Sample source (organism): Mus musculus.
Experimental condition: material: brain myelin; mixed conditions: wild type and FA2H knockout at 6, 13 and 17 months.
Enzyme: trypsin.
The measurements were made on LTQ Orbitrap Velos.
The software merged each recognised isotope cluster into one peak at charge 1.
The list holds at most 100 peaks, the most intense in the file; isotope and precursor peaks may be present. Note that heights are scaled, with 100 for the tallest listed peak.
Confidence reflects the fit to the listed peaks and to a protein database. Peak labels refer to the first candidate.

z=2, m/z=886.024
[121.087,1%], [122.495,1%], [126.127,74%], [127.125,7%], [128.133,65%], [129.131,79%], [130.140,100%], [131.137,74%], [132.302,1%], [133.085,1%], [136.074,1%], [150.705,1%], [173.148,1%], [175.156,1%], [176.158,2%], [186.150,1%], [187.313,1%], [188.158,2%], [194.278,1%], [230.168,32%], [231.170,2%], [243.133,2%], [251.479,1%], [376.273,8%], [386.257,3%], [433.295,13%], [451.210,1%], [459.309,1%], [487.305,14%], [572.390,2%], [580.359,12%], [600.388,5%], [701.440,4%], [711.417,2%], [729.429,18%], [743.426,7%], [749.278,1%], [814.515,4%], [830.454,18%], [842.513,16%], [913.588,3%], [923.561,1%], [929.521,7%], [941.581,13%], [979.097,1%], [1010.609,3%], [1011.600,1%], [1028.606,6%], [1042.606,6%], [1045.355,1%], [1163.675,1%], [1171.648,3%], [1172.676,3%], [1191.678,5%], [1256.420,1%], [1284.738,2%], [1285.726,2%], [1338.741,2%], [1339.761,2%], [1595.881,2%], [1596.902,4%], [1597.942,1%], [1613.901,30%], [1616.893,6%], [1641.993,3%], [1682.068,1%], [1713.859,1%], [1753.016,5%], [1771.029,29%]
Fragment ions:
ion	m/z
y1	376.273
y2	433.295
y3	580.359
y4	743.426
y5	830.454
y6	929.521
y7	1042.606
y8	1171.648
y9	1284.738
y10	1641.993
b2	487.305
b3	600.388
b4	729.429
b5	842.513
b6	941.581
b7	1028.606
b8	1191.678
b9	1338.741
b4-18	711.417
b6-18	923.561
b7-18	1010.609
a2	459.309
a3	572.390
a5	814.515
a6	913.588
a8	1163.675
parent	1771.029
internal LE	243.133
immonium Y	136.074
tag ion	230.168
tag reporter	126.127
tag reporter	127.125
tag reporter	128.133
tag reporter	129.131
tag reporter	130.140
tag reporter	131.137
tag ion iso1	231.170
Suggested sequence: EK[TMT6plex]LELVSYFGK[TMT6plex]
How sure: 0.99
PTMs: a TMT 6/10/11-plex tag on K2 and a TMT 6/10/11-plex tag on K11
Molecular formula: C78[13C]8H137N15[15N]2O22
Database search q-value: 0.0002
From protein: 2',3'-cyclic-nucleotide 3'-phosphodiesterase (Cnp, P16330)
Species: Mus musculus